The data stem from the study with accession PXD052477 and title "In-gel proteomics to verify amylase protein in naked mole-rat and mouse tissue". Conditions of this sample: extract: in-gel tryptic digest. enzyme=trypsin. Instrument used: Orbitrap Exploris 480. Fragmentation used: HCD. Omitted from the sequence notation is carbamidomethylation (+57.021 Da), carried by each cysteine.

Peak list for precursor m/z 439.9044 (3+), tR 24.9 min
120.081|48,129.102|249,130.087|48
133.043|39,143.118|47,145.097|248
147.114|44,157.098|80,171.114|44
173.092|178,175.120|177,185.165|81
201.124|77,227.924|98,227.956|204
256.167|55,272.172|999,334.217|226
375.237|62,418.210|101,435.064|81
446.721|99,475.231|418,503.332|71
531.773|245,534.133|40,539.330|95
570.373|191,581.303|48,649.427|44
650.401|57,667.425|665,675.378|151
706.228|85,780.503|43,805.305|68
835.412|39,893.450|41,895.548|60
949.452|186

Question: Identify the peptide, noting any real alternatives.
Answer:
1. GVVLGGCGDKSIR - high, 99%

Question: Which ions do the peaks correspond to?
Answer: a2 at 129.102; imm C(cam) at 133.043; b2 at 157.098; y1 at 175.120; b3 at 256.167; y3 at 375.237; y7^2 at 418.210; y8^2 at 446.721; y9^2 at 475.231; y4 at 503.332; y10^2 at 531.773; y11^2 at 581.303; y6 at 675.378; y7 at 835.412; y9 at 949.452

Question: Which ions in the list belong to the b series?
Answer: b2 and b3.